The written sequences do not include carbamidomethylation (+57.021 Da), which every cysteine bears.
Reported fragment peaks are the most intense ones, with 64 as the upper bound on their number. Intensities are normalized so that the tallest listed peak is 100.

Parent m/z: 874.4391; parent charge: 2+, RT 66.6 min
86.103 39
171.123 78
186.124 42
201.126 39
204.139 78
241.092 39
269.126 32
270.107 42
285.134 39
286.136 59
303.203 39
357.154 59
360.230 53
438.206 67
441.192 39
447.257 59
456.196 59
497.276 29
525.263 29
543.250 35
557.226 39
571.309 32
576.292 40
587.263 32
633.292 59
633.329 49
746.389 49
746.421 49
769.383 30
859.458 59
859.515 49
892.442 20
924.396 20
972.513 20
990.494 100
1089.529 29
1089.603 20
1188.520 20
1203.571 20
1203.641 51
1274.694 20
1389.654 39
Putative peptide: VASTDANVMLLGESGVGK
Chance of being right: 99%
Calculated mass: 1746.8822 Da
Precursor error: -10.6 ppm
Explained intensity: 43%
Bond coverage: 13 of 17
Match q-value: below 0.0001
Protein's organism: Helicobacter pylori
Measured neutral mass: 1746.864 Da
Order not fixed by the main ion series: V1-T4, G17-K18
Identified fragments: 186.124 [y2-H2O] | 204.139 [y2] | 303.203 [y3] | 360.230 [y4] | 447.257 [y5] | 456.196 [b5-H2O] | 576.292 [y6] | 633.329 [y7] | 746.389 [y8] | 859.515 [y9] | 972.513 [y10-H2O] | 990.494 [y10] | 1089.603 [y11] | 1203.641 [y12] | 1274.694 [y13] | 1389.654 [y14]

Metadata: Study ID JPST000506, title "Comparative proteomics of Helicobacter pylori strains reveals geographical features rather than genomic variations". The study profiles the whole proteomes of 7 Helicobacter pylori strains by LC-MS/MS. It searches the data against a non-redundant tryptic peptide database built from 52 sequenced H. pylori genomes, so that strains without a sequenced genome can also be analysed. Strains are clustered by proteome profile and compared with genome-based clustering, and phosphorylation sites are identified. Sample conditions: organism: Helicobacter pylori. Protease for the digest: trypsin.